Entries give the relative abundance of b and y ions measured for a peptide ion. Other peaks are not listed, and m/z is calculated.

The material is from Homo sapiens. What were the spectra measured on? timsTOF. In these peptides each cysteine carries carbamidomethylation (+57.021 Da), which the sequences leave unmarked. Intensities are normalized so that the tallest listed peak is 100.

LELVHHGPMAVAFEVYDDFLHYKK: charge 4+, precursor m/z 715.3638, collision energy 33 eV
	243.134 22 b2
	275.208 29 y2
	344.711 48 y5 2+
	356.218 22 b3
	393.716 18 b7 2+
	438.271 19 y3
	507.763 95 b9 2+
	533.272 50 y8 2+
	543.282 46 b10 2+
	575.330 60 y4
	592.345 43 b5
	592.816 47 b11 2+
	614.803 100 y9 2+
	628.334 36 b12 2+
	664.338 30 y10 2+
	688.414 35 y5
	728.859 45 y11 2+
	729.404 38 b6
	766.390 43 b14 2+
	786.426 38 b7
	802.393 53 y12 2+
	815.924 12 b15 2+
	835.482 22 y6
	837.912 60 y13 2+
	883.478 22 b8
	887.446 52 y14 2+
	897.456 25 b16 2+
	922.965 36 y15 2+
	950.509 27 y7
	954.969 49 b17 2+
	988.485 56 y16 2+
	1012.483 58 b18 2+
	1014.519 22 b9
	1037.011 25 y17 2+
	1065.522 21 y18 2+
	1065.536 22 y8
	1085.556 18 b10
	1134.051 18 y19 2+
	1142.559 30 b20 2+
	1184.625 13 b11
	1228.600 32 y9
	1255.662 22 b12
	1292.620 16 b22 2+
	1327.668 20 y10
	1402.730 20 b13
	1456.711 12 y11

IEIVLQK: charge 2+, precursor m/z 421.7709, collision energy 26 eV
	243.134 36 b2
	275.171 39 y2
	356.218 18 b3
	388.255 56 y3
	455.286 21 b4
	487.324 15 y4
	600.408 32 y5
	729.451 100 y6

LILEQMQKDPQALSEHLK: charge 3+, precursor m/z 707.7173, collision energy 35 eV
	397.256 19 y3
	469.302 25 b4
	511.785 39 y9 2+
	526.298 19 y4
	550.294 57 b9 2+
	597.361 40 b5
	613.330 54 y5
	662.850 52 b11 2+
	697.375 25 y12 2+
	726.414 24 y6
	728.401 23 b6
	762.896 66 y13 2+
	797.452 100 y7
	798.427 24 b14 2+
	826.925 35 y14 2+
	891.446 35 y15 2+
	925.510 19 y8
	931.477 50 b16 2+
	947.988 67 y16 2+
	984.555 28 b8
	1004.530 44 y17 2+
	1022.563 66 y9
	1099.582 37 b9
	1137.590 13 y10

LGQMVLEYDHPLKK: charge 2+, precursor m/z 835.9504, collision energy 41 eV
	275.208 33 y2
	299.171 44 b3
	430.212 20 b4
	485.345 25 y4
	529.280 14 b5
	622.404 26 y5
	642.364 23 b6
	737.430 31 y6
	771.407 31 b7
	900.494 37 y7
	934.470 22 b8
	1029.536 100 y8
	1142.620 31 y9
	1186.556 17 b10
	1241.689 37 y10
	1283.609 26 b11
	1396.693 29 b12
	1524.788 29 b13

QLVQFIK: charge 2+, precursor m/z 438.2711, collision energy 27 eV
	242.150 28 b2
	341.218 28 b3
	407.265 17 y3
	469.277 8 b4
	535.324 13 y4
	616.345 9 b5
	634.392 100 y5
	747.476 6 y6

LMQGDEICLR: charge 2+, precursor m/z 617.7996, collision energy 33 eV
	288.203 12 y2
	373.190 14 b3
	448.234 39 y3
	545.239 17 b5
	561.318 44 y4
	674.281 20 b6
	690.360 23 y5
	787.365 19 b7
	805.387 19 y6
	862.409 100 y7
	947.396 11 b8
	990.467 18 y8
	1121.508 34 y9

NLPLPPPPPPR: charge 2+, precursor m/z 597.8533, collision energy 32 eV
	228.134 2 b2
	272.172 2 y2
	325.187 18 b3
	369.224 4 y3
	438.271 6 b4
	466.277 4 y4
	535.324 3 b5
	563.330 25 y5
	632.377 3 b6
	660.383 31 y6
	729.429 1 b7
	757.436 100 y7
	826.482 1 b8
	870.520 5 y8
	923.535 1 b9
	967.572 18 y9

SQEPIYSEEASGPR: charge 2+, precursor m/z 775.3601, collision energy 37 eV
	345.140 42 b3
	487.262 21 y5
	555.277 80 b5
	616.305 52 y6
	718.341 54 b6
	745.348 100 y7
	832.380 30 y8
	995.443 46 y9
	1205.580 30 y11
	1334.622 28 y12
	1375.601 35 b13

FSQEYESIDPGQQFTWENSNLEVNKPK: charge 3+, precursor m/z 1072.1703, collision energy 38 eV
	363.166 52 b3
	372.261 66 y3
	492.209 42 b4
	655.272 89 b5
	784.315 66 b6
	853.431 93 y14 2+
	871.347 45 b7
	917.460 100 y15 2+
	984.431 40 b8
	1010.000 77 y17 2+
	1058.526 33 y18 2+
	1099.458 31 b9
	1116.040 55 y19 2+
	1172.582 84 y20 2+
	1216.098 87 y21 2+
	1280.619 58 y22 2+
	1362.151 82 y23 2+
	1381.591 34 b12
	1426.672 66 y24 2+
	1558.786 45 y13

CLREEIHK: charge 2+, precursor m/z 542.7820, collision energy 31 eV
	284.172 100 y2
	397.256 36 y3
	430.223 79 b3
	526.298 76 y4
	559.266 45 b4
	655.341 40 y5
	688.308 34 b5
	801.392 91 b6
	811.442 65 y6
	938.451 22 b7

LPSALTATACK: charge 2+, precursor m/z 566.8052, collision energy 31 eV
	298.176 48 b3
	307.143 29 y2
	369.213 41 b4
	378.181 37 y3
	479.228 55 y4
	482.297 88 b5
	550.265 93 y5
	651.313 100 y6
	654.382 39 b7
	764.397 40 y7
	826.467 12 b9
	835.434 100 y8
	922.466 21 y9
	986.498 21 b10
	1019.519 30 y10

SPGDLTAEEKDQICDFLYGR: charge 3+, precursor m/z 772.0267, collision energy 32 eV
	357.140 31 b4
	470.225 41 b5
	522.253 100 y8 2+
	571.272 41 b6
	572.262 88 b11 2+
	636.291 57 b12 2+
	642.309 37 b7
	655.356 35 y5
	692.833 41 b13 2+
	770.383 27 y6
	771.352 42 b8
	772.364 79 y12 2+
	830.362 62 b15 2+
	872.404 22 y14 2+
	900.395 61 b9
	922.928 39 y15 2+
	930.414 22 y7
	979.470 25 y16 2+
	1036.983 34 y17 2+
	1065.494 56 y18 2+
	1143.516 33 b11
	1271.575 21 b12

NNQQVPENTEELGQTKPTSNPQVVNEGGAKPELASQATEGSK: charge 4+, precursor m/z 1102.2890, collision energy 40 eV
	357.152 53 b3
	485.210 100 b4
	584.279 84 b5
	905.932 25 b16 2+
	1099.058 65 y22 2+
	1105.520 23 b20 2+
	1362.694 38 y27 2+